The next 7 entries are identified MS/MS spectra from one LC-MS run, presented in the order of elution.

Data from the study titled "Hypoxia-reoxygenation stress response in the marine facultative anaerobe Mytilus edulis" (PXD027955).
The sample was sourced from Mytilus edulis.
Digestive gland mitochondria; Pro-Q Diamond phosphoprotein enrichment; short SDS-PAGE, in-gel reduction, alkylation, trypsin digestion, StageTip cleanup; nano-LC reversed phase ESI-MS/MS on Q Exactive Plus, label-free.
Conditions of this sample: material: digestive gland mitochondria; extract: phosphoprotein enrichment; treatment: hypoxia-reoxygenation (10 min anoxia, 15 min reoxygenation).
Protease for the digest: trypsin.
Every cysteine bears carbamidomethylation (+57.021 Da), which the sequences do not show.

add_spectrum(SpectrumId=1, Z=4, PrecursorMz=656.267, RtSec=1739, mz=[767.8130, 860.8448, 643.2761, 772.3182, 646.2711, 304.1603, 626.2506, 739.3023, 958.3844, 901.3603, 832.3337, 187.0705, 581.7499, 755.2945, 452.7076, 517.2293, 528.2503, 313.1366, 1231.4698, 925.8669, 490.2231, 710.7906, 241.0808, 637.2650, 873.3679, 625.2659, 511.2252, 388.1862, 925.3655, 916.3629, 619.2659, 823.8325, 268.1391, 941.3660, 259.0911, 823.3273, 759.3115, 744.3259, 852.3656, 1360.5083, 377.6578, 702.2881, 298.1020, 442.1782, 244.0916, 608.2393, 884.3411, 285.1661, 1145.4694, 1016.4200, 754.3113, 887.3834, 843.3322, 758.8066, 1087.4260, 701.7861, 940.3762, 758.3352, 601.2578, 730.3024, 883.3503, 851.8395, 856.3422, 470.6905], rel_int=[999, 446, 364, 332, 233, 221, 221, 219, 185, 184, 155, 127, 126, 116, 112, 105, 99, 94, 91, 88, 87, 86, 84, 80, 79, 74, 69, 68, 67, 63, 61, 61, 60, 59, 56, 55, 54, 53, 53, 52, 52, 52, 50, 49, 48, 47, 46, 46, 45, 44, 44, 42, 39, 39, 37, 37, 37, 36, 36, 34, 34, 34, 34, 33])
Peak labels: 187.0705 is int(EG) | 241.0808 is int(EE-H2O) | 244.0916 is int(QD) | 259.0911 is int(EE) | 268.1391 is b2-NH3 | 285.1661 is b2 | 304.1603 is y2 | 313.1366 is b5-H2O++ | 377.6578 is b6-H2O++ | 388.1862 is y6++ | 442.1782 is b7-H2O++ | 452.7076 is y7++ | 470.6905 is b8-H2O++ | 490.2231 is y4 | 511.2252 is b4-NH3 | 517.2293 is y8++ | 528.2503 is b4 | 581.7499 is y9++ | 601.2578 is y5-H2O | 619.2659 is y5 | 625.2659 is b5-H2O | 626.2506 is b5-NH3 | 637.2650 is y10-H2O++ | 643.2761 is b5 | 646.2711 is y10++ | 701.7861 is y11-H2O++ | 702.2881 is y11-H2O++ isotope | 710.7906 is y11++ | 739.3023 is y12++ | 744.3259 is a6 | 754.3113 is b6-H2O | 755.2945 is b6-NH3 | 758.3352 is y6-NH3 | 758.8066 is y13-H2O++ | 759.3115 is y13-H2O++ isotope | 767.8130 is y13++ | 772.3182 is b6 | 823.3273 is y14-H2O++ | 823.8325 is y14-H2O++ isotope | 832.3337 is y14++ | 851.8395 is y15-H2O++ | 860.8448 is y15++ | 873.3679 is a7 | 883.3503 is b7-H2O | 884.3411 is b7-NH3 | 887.3834 is y7-NH3 | 901.3603 is b7 | 916.3629 is y16-H2O++ | 925.3655 is y16++ | 925.8669 is y16++ isotope | 940.3762 is b8-H2O | 958.3844 is b8 | 1016.4200 is y8-NH3 | 1087.4260 is b9 | 1145.4694 is y9-NH3
Putative peptide: QRQDDEEGEGGEEEEEREGEER as its M+1 isotope - 99%

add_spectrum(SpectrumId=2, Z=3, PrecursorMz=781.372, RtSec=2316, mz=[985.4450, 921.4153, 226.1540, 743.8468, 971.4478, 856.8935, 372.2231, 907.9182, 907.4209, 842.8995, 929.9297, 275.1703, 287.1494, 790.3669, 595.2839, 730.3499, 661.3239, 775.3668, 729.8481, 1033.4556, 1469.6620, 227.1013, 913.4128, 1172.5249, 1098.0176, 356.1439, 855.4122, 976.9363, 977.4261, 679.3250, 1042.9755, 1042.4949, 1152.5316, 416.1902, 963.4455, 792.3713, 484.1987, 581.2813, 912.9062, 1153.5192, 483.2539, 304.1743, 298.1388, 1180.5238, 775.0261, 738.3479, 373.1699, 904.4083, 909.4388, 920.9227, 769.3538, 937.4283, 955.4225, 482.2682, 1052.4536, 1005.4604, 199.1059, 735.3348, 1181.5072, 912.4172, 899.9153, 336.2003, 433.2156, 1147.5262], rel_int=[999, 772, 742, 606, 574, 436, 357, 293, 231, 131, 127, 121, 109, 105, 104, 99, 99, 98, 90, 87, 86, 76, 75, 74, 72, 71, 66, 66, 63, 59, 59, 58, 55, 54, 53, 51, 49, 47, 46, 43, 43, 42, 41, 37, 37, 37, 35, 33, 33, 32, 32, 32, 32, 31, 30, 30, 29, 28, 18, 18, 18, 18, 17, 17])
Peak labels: 199.1059 is int(EP-CO) | 226.1540 is int(PK) | 227.1013 is int(EP) | 275.1703 is y2 | 287.1494 is b2-NH3 | 298.1388 is int(PAE) | 304.1743 is b2 | 356.1439 is int(EPE) | 372.2231 is y3 | 416.1902 is b3-NH3 | 433.2156 is b3 | 482.2682 is y4-H2O | 483.2539 is y4-NH3 | 484.1987 is int(PEEQ) | 595.2839 is b10++ | 661.3239 is b5 | 679.3250 is b12++ | 735.3348 is b13-NH3++ | 743.8468 is b13++ | 775.0261 is parent-H2O+++ | 775.3668 is parent-NH3+++ | 790.3669 is b6 | 792.3713 is b14++ | 855.4122 is y7 | 856.8935 is b15++ | 904.4083 is b8 | 912.4172 is b16-H2O++ | 912.9062 is b16-NH3++ | 913.4128 is b16-NH3++ isotope | 921.4153 is b16++ | 976.9363 is b17-NH3++ | 985.4450 is b17++ | 1005.4604 is a9 | 1033.4556 is b9 | 1098.0176 is b19++ | 1172.5249 is b10-NH3 | 1469.6620 is b13-NH3
Putative peptide: FREVEEGGERPAEPEEQPKQ as its M+1 isotope - 99%

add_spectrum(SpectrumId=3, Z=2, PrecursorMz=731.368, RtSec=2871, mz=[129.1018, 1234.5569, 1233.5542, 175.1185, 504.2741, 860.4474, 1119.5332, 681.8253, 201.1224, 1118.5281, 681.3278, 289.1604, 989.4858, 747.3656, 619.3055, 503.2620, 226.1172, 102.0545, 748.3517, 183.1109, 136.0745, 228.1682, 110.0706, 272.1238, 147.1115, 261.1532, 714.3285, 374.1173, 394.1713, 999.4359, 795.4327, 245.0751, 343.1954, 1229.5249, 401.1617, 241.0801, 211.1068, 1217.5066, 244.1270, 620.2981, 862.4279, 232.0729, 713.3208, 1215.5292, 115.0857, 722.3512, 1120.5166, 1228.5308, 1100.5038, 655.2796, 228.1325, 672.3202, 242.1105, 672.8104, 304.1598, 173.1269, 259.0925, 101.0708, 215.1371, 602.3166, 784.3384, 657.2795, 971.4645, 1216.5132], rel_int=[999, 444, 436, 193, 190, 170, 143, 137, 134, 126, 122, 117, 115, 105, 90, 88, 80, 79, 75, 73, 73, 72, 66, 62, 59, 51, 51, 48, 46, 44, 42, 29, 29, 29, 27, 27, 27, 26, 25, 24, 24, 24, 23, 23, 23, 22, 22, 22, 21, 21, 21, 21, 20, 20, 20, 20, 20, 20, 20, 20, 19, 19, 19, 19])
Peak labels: 101.0708 is Q immonium | 102.0545 is E immonium | 175.1185 is y1 | 228.1682 is b2 | 304.1598 is y2 | 343.1954 is b3 | 374.1173 is int(DEE) | 504.2741 is y4 | 619.3055 is y5 | 672.3202 is y11-H2O++ | 672.8104 is y11-NH3++ | 681.3278 is y11++ | 681.8253 is y11++ isotope | 722.3512 is parent-NH3++ | 747.3656 is y6 | 860.4474 is y7 | 971.4645 is y8-H2O | 989.4858 is y8 | 1100.5038 is y9-H2O | 1118.5281 is y9 | 1119.5332 is y9 isotope | 1215.5292 is y10-H2O | 1216.5132 is y10-NH3 | 1217.5066 is y10-NH3 isotope | 1233.5542 is y10 | 1234.5569 is y10 isotope
Putative peptide: VKDEELQDSIER as its M+1 isotope - 99%

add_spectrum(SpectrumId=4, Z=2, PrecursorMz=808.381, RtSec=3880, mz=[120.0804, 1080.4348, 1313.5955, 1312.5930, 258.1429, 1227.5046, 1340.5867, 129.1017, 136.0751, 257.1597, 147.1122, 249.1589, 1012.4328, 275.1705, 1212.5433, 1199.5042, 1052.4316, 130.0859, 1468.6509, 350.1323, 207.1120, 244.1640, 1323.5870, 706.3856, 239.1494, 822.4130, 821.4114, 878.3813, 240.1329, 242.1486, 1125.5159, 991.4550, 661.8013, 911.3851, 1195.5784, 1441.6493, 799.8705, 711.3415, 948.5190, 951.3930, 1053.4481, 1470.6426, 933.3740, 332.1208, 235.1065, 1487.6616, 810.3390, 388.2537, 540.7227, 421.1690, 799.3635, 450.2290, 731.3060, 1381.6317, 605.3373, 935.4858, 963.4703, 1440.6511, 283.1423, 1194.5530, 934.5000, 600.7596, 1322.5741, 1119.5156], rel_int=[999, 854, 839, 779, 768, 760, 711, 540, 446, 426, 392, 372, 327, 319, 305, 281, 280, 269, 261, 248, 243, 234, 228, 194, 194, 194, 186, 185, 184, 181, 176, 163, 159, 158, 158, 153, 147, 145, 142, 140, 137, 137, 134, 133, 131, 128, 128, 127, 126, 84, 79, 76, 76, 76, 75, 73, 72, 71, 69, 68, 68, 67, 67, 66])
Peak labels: 120.0804 is F immonium | 129.1017 is y1-H2O | 130.0859 is y1-NH3 | 147.1122 is y1 | 207.1120 is a2 | 235.1065 is b2 | 242.1486 is int(IQ) | 257.1597 is y2-H2O | 258.1429 is y2-NH3 | 275.1705 is y2 | 332.1208 is b3-H2O | 350.1323 is b3 | 388.2537 is y3 | 421.1690 is b4 | 540.7227 is b9++ | 799.3635 is parent-NH3++ | 799.8705 is parent-NH3++ isotope | 948.5190 is y7 | 951.3930 is b8 | 1080.4348 is b9 | 1199.5042 is a10 | 1227.5046 is b10 | 1312.5930 is a11 | 1313.5955 is a11 isotope | 1322.5741 is b11-H2O | 1323.5870 is b11-H2O isotope | 1340.5867 is b11 | 1440.6511 is a12 | 1441.6493 is a12 isotope | 1468.6509 is b12
Putative peptide: FSDAMDRQEFIQK as its M+1 isotope - 99%

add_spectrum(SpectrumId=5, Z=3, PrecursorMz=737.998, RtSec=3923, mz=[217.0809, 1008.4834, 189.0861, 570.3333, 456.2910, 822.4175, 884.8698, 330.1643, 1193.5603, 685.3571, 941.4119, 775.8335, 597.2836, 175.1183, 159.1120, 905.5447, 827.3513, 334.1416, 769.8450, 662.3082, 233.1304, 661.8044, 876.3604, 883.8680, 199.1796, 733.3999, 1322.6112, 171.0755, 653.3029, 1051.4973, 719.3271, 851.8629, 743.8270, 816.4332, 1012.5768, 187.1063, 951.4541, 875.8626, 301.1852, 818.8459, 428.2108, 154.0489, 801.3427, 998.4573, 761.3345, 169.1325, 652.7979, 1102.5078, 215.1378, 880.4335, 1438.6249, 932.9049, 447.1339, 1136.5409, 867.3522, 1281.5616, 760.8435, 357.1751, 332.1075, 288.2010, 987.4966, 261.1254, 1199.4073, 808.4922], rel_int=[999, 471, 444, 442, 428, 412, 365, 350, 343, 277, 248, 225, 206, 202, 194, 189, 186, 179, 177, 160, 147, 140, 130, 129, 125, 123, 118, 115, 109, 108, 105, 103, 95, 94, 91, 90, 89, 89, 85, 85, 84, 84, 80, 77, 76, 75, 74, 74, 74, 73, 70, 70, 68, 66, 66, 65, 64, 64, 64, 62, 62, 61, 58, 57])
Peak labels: 175.1183 is y1 | 189.0861 is a2 | 217.0809 is b2 | 288.2010 is y2 | 330.1643 is b3 | 332.1075 is int(DDT) | 447.1339 is int(DDTD) | 456.2910 is y4 | 570.3333 is y5 | 597.2836 is y11++ | 652.7979 is y12-H2O++ | 653.3029 is y12-H2O++ isotope | 661.8044 is y12++ | 662.3082 is y12++ isotope | 685.3571 is y6 | 760.8435 is y14-H2O++ | 761.3345 is y14-NH3++ | 769.8450 is y14++ | 818.8459 is y15-NH3++ | 822.4175 is y7 | 827.3513 is y15++ | 875.8626 is y16-H2O++ | 876.3604 is y16-NH3++ | 884.8698 is y16++ | 932.9049 is y17-NH3++ | 941.4119 is y17++ | 951.4541 is y8 | 1008.4834 is y9 | 1136.5409 is y10 | 1193.5603 is y11 | 1322.6112 is y12
Putative peptide: SEIIDDTDEGQGEHDNPALR as its M+1 isotope - 99%

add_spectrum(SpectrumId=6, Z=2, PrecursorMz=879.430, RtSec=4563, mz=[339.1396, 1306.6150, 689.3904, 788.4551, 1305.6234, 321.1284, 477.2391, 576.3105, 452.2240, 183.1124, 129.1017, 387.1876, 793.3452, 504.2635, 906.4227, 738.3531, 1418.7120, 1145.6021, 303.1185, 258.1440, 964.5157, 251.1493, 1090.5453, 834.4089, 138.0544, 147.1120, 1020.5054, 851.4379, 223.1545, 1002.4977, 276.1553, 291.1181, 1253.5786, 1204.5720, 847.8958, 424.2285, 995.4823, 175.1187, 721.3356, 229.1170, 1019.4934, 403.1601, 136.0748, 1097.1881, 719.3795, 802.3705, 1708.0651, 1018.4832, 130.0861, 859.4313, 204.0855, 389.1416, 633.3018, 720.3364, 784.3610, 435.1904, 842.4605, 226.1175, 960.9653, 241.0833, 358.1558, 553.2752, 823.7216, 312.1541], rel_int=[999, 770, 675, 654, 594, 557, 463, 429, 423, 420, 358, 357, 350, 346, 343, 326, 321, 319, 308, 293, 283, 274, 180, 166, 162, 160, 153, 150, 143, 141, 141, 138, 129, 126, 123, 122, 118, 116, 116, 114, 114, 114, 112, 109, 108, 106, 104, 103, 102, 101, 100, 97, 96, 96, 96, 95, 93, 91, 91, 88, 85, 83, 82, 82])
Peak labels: 129.1017 is y1-H2O | 130.0861 is y1-NH3 | 147.1120 is y1 | 223.1545 is int(HL-CO) | 229.1170 is int(EV) | 251.1493 is int(HL) | 258.1440 is y2-H2O | 276.1553 is y2 | 321.1284 is b3-H2O | 339.1396 is b3 | 387.1876 is y3-H2O | 403.1601 is int(LCE) | 424.2285 is a4 | 435.1904 is b4-NH3 | 452.2240 is b4 | 504.2635 is y4 | 553.2752 is b5 | 633.3018 is y5 | 720.3364 is b7-H2O | 721.3356 is b7-NH3 | 738.3531 is b7 | 793.3452 is y6 | 834.4089 is b8-NH3 | 851.4379 is b8 | 906.4227 is y7 | 964.5157 is b9 | 1002.4977 is y8-NH3 | 1019.4934 is y8 | 1020.5054 is y8 isotope | 1090.5453 is y9 | 1204.5720 is y10 | 1253.5786 is b11 | 1305.6234 is y11 | 1418.7120 is y12
Putative peptide: NSHLTNALLCEVEEK as its M+1 isotope - 99%

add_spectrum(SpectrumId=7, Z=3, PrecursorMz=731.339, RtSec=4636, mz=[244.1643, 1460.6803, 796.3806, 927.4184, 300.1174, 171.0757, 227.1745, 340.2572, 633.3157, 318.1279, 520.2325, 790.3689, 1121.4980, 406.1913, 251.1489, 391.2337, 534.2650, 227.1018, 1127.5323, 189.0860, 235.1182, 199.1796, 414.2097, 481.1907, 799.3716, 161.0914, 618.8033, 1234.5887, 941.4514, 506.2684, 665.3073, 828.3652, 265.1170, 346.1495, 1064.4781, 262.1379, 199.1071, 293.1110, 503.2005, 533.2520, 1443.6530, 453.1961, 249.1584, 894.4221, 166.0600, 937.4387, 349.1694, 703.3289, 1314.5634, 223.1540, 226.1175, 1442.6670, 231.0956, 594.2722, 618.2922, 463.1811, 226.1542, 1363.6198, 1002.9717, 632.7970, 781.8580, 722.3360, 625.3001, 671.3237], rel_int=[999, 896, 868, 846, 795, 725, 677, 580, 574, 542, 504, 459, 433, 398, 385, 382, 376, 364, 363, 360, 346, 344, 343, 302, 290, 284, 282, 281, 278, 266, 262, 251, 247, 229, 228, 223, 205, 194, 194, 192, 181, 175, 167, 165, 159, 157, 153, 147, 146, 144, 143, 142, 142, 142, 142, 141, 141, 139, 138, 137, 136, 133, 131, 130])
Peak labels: 161.0914 is a2 | 171.0757 is b2-H2O | 189.0860 is b2 | 199.1071 is int(PE-CO) | 223.1540 is int(IH-CO) | 227.1018 is int(PE) | 231.0956 is int(TE) | 235.1182 is int(HP) | 251.1489 is int(IH) | 262.1379 is y2 | 265.1170 is int(EY-CO) | 293.1110 is int(EY) | 300.1174 is b3-H2O | 318.1279 is b3 | 349.1694 is y3 | 406.1913 is y4 | 414.2097 is int(YIH) | 453.1961 is a4 | 463.1811 is b4-H2O | 481.1907 is b4 | 520.2325 is y5 | 534.2650 is int(PEIGH) | 594.2722 is b5 | 625.3001 is y16+++ | 632.7970 is b11++ | 633.3157 is y6 | 665.3073 is int(PEIGHM) | 722.3360 is y13-NH3++ | 790.3689 is y14-H2O++ | 796.3806 is y7 | 799.3716 is y14++ | 927.4184 is y8 | 937.4387 is y16++ | 1064.4781 is y9 | 1121.4980 is y10 | 1127.5323 is b10 | 1234.5887 is y11 | 1363.6198 is y12 | 1442.6670 is y13-H2O | 1443.6530 is y13-NH3 | 1460.6803 is y13
Putative peptide: STEYIHPEIGHMYLNGSDK as its M+1 isotope - 99%